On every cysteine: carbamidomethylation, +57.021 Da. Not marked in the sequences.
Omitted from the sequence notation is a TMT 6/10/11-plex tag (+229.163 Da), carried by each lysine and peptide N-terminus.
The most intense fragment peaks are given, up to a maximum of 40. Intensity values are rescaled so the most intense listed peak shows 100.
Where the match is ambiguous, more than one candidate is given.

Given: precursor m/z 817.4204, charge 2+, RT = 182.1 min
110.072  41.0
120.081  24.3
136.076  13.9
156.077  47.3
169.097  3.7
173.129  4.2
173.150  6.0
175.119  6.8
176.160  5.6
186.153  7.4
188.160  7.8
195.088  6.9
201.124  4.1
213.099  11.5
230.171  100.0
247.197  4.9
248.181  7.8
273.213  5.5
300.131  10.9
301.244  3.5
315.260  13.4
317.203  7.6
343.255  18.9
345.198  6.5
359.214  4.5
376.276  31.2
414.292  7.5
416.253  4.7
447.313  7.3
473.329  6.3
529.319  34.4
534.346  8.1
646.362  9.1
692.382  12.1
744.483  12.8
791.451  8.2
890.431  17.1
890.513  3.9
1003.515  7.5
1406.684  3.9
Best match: SLTDEDLFAISGH, probability 99%
Elemental formula: C69[13C]4H113N16[15N]O25; Calculated monoisotopic mass: 1632.8198 Da; Error: +3.9 ppm; Bond coverage: 7 of 12; Protein's organism: Emiliania huxleyi; Precursor neutral mass: 1632.826 Da; Order not fixed by the main ion series: L2-D4, E5-D6, F8-I10
Ions assigned:
m/z 110.072: immonium H
m/z 120.081: immonium F
m/z 156.077: y(1)
m/z 195.088: y(2)-H2O
m/z 213.099: y(2)
m/z 230.171: intact tag
m/z 300.131: y(3)
m/z 317.203: b(1)
m/z 646.362: b(4)
m/z 890.431: b(6)
m/z 1003.515: b(7)

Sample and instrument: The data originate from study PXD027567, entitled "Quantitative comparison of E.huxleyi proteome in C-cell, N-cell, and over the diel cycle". Organism: Emiliania huxleyi. The peptides result from digestion with trypsin. Recorded with HCD fragmentation (instrument: Q Exactive HF).